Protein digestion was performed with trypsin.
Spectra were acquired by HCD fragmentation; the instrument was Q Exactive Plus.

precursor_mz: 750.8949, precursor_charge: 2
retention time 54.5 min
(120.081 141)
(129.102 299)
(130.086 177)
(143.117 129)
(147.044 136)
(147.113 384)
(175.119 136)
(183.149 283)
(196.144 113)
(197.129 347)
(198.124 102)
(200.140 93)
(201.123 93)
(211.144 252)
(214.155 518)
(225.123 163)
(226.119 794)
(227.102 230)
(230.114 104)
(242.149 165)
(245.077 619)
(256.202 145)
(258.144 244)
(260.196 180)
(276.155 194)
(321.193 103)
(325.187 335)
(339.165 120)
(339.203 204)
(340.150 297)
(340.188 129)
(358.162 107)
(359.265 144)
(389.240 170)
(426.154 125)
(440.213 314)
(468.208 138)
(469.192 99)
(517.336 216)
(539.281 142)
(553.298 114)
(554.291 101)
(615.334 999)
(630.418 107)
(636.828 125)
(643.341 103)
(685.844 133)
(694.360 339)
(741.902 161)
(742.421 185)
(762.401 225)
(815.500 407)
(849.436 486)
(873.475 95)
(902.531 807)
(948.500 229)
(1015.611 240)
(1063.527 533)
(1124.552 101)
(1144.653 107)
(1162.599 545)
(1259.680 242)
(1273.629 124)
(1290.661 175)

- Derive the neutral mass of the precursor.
  1499.775 Da, i.e. (m/z − 1.00728) × 2.

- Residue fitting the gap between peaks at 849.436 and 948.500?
  The interval measures 99.064 and matches valine (V), residue mass 99.068.

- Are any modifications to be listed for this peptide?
  No modifications to list.

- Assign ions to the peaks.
  120.081 -> immonium F, 129.102 -> y_1-H2O, 130.086 -> y_1-NH3, 147.113 -> y_1, 183.149 -> a_2, 198.124 -> PQ-CO internal, 211.144 -> b_2, 226.119 -> PQ internal, 227.102 -> PE internal, 258.144 -> y_2-H2O, 276.155 -> y_2, 321.193 -> b_3-H2O, 325.187 -> PQV internal, 339.203 -> b_3, 340.188 -> PEI internal, 389.240 -> y_3, 440.213 -> PQVD internal, 539.281 -> PQVDV internal, 553.298 -> b_5, 615.334 -> y_5, 636.828 -> y_11-H2O^2, 685.844 -> y_12-NH3^2, 694.360 -> y_12^2, 741.902 -> parent-H2O^2, 762.401 -> y_6, 849.436 -> y_7, 948.500 -> y_8, 1063.527 -> y_9, 1162.599 -> y_10, 1273.629 -> y_11-NH3, 1290.661 -> y_11

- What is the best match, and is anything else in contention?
  LPQVDVSFPEIEK (fairly confident, 90%)

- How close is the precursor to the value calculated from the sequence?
  Since the calculated m/z is 750.9009, the error works out to -7.9 ppm.

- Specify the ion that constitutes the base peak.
  That peak, m/z 615.334, is y_5: the last 5 residues (PEIEK), charge 1+.